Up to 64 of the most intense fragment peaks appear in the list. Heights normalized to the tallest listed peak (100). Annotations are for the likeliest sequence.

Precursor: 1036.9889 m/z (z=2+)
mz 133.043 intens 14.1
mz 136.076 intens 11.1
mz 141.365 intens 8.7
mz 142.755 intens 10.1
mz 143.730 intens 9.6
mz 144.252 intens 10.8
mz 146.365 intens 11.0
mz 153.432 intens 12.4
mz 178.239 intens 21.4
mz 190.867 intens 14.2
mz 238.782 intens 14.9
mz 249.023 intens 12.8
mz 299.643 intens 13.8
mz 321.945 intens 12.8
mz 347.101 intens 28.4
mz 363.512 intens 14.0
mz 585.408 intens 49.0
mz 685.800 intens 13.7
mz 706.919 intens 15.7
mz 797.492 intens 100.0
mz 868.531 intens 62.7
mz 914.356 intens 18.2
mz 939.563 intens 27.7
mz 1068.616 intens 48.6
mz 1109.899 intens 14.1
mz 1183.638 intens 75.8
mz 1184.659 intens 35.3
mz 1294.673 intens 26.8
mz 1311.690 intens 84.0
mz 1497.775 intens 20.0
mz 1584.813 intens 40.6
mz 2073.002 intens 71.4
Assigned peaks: {"585.41": "y5+", "797.49": "y7+", "868.53": "y8+", "939.56": "y9+", "1068.62": "y10+", "1183.64": "y11+", "1311.69": "y12+", "1497.78": "y13+", "1584.81": "y14+", "1294.67": "y12-NH3+", "347.10": "C(cam)AD internal", "133.04": "immonium C(cam)"}
Interpretation: AAC(cam)ADSWQDEAAPDALLLR, confident
PTMs: carbamidomethylation on C3; Calculated mass: 2071.9633 Da; Precursor error: -0.0 ppm; Explained intensity: 63%; Backbone bonds with an ion: 9 of 18; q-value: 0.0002; Protein: Mediator of RNA polymerase II transcription subunit 12-like isoform X1 (LOC113492783, A0A7E5VDB2); Protein positions: 1773-1791; Order not shown by the fragments: A1-D5, P13-D14, A15-R19

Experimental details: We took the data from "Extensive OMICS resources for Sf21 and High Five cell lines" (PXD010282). Organisms in this study: Spodoptera frugiperda and Trichoplusia ni. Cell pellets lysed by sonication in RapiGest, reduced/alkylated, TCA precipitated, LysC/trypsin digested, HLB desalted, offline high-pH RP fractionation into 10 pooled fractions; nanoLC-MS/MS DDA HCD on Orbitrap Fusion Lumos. Sample details: strain: High Five; material: cells; extract: tryptic peptides, high pH reversed-phase prefractionated; method: MaxQuant Andromeda peak list, HCD FTMS. Enzymatic digestion was performed using trypsin. Where isotope peaks gave a fragment's charge, it was converted to its singly charged m/z.